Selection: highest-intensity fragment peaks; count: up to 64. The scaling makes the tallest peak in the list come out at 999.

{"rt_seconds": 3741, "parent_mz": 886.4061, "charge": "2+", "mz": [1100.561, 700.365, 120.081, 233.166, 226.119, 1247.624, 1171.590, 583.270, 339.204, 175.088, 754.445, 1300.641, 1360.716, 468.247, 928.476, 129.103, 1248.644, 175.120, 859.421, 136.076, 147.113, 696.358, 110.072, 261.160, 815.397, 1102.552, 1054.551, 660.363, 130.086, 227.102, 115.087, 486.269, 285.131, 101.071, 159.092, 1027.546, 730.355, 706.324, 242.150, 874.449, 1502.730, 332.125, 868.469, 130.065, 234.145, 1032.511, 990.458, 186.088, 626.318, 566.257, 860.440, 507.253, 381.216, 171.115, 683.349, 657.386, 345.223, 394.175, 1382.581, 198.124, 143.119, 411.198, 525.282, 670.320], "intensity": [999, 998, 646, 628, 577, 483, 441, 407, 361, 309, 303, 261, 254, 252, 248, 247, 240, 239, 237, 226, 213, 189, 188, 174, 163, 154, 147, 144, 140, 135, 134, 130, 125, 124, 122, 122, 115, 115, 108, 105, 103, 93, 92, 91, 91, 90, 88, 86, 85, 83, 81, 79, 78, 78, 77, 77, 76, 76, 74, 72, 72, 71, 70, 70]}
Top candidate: FIEDYNMYLN[Deamidated]SFSK, 99%
PTMs: deamidation on N10 | Formula: C82H114N16O26S | Mass error: +9.3 ppm | Matched intensity: 28% | Backbone bonds with an ion: 10 of 13 | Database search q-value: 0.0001 | From protein: DNA-directed RNA polymerase, mitochondrial (RPO41, P13433) | Residues: 147-160 | Protein's organism: Saccharomyces cerevisiae | Precursor neutral mass: 1770.798 Da | Stretches of unproven order: F1-I2, D4-N6
Ions assigned: imm(F) (120.08), y1-H2O (129.10), y1-NH3 (130.09), imm(Y) (136.08), y1 (147.11), a2 (233.17), y2 (234.15), b2 (261.16), y3 (381.22), y4 (468.25), y5 (583.27), y6 (696.36), y7 (859.42), y8 (990.46), y11 (1382.58)

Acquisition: The origin of the sample is Saccharomyces cerevisiae. Experimental condition: material: mitochondria; genotype: wild type; method: Orbitrap Exploris 480, DDA positive mode. Proteolytic enzyme: trypsin. Which fragmentation method? HCD.